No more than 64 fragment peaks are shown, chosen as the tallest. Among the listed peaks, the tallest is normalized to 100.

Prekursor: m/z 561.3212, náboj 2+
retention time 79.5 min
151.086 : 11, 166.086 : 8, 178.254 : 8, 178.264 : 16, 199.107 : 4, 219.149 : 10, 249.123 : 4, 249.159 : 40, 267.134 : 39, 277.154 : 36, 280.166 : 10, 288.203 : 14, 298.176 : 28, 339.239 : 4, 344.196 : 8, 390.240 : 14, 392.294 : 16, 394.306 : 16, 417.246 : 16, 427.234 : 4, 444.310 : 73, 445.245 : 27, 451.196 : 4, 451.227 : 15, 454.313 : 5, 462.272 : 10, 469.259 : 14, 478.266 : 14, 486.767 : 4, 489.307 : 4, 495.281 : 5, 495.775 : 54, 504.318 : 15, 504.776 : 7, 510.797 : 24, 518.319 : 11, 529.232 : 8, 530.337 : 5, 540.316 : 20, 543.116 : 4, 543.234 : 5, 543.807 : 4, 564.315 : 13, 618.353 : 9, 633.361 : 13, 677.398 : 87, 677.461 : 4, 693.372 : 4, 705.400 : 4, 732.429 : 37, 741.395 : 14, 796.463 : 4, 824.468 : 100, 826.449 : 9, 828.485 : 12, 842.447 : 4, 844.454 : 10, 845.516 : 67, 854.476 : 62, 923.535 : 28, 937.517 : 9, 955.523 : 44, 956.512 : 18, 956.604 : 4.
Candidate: TPVFIFERL
Confidence: secure, 99%
Chemical formula: C55H84N12O13 | Calculated monoisotopic mass: 1120.6281 Da | Explained intensity: 38% | Bond coverage: 8 of 8 | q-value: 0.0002 | Measured neutral mass: 1120.628 Da | Stretches of unproven order: none
Labelled peaks:
- y6, 824.468
- y5, 677.398
- b8²⁺, 495.775
- b3, 298.176
- y7, 923.535
- b4, 445.245
- y8²⁺, 510.797
- b5-H2O, 540.316
- y3, 417.246
- y2, 288.203
- y4, 564.315
- y7²⁺, 462.272
- b3-H2O, 280.166
- PVF internal, 344.196
- b4-H2O, 427.234
- b6, 705.400
- b2, 199.107
- b8-H2O²⁺, 486.767
Likely interfering peptide: LYIVEPLKF, charge 2, m/z 561.33; its peaks: y1 166.086, b2 277.154, b3 390.240, b4 489.307, y4 504.318, b5 618.353, y5 633.361, y6 732.429, b7 828.485, y7 845.516

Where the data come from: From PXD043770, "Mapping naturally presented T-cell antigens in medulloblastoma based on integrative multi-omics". This one is from Homo sapiens. Recorded for this sample: material: brain tumor tissue; clinical group: medulloblastoma; extract: HLA class I immunoprecipitation (W6/32). Keep in mind that nobody digested this sample with a protease before measuring it. Spectra from Orbitrap Fusion Lumos, fragmentation method CID.